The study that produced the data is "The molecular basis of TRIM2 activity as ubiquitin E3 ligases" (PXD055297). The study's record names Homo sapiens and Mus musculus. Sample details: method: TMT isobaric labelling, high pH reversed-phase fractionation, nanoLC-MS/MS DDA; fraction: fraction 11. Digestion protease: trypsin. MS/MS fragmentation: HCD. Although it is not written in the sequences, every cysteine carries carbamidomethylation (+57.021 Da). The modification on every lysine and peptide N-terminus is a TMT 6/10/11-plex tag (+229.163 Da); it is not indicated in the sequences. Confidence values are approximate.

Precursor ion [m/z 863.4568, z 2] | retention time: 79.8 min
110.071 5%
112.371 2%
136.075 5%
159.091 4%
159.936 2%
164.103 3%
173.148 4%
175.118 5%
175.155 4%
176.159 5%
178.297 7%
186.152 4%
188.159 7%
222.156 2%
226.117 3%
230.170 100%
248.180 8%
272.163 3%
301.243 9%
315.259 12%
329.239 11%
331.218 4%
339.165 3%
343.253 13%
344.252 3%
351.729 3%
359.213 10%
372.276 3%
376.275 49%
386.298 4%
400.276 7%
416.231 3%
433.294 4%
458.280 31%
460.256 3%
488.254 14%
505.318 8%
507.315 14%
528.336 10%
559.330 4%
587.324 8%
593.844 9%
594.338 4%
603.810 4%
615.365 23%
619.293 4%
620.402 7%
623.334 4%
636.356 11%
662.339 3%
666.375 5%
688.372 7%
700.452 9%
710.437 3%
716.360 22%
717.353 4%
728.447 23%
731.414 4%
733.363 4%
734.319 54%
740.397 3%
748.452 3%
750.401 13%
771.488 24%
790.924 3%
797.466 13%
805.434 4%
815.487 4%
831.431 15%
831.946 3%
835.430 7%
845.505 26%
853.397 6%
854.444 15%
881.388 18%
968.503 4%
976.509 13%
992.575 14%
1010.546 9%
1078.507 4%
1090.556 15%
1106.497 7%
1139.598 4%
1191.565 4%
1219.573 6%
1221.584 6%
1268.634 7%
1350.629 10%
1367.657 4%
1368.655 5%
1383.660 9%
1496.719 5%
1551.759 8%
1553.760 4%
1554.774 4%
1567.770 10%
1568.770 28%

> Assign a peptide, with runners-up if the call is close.
LDEEFLNMEK (very strong, 99%)

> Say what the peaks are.
230.170 = tag ion, 315.259 = a1, 343.253 = b1, 376.275 = y1, 458.280 = b2, 505.318 = y2, 559.330 = a3, 587.324 = b3, 636.356 = y3, 688.372 = a4, 716.360 = b4, 733.363 = y4-NH3, 750.401 = y4, 854.444 = precursor-H2O++, 976.509 = b6, 1010.546 = y6, 1090.556 = b7, 1139.598 = y7, 1221.584 = b8, 1268.634 = y8, 1350.629 = b9, 1383.660 = y9

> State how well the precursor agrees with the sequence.
Using the theoretical m/z of 863.4603, one obtains an error of -4.1 ppm.

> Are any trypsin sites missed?
It has none.

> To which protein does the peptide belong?
Endophilin-A3 (Sh3gl3, Q62421, Mus musculus), residues 29 to 38.